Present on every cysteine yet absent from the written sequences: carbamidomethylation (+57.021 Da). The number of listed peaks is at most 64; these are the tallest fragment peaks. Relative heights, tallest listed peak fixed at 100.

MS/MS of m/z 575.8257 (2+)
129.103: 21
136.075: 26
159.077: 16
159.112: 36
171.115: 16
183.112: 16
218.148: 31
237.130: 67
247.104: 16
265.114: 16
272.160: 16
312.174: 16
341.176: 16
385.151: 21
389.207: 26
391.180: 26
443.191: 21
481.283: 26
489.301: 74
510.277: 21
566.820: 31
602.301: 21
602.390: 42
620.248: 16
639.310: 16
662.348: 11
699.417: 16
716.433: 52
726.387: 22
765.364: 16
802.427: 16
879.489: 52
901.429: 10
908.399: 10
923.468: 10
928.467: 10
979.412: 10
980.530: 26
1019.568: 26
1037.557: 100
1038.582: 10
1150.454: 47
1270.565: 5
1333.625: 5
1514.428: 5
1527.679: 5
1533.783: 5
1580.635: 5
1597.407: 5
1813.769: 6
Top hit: IGTYNLSIAAK
Confidence: 80%
Competing matches: IGTYNLAISAK, probability 15%
Another sequence also explains some of the peaks.
Measured neutral mass: 1149.637 Da
Assigned peaks for the first candidate: 218.148: y2; 489.301: y5; 602.390: y6; 716.433: y7; 879.489: y8; 980.530: y9; 1037.557: y10; 171.115: b2; 272.160: b3; 662.348: b6; 1019.568: y10-H2O; 510.277: y10-H2O^2+; 566.820: parent-H2O^2+; 159.077: int. GT; 136.075: imm(Y)

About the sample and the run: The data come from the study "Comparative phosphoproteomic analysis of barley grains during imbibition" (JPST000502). Digestion of the proteins employed trypsin. Note that the instrument was TripleTOF 5600.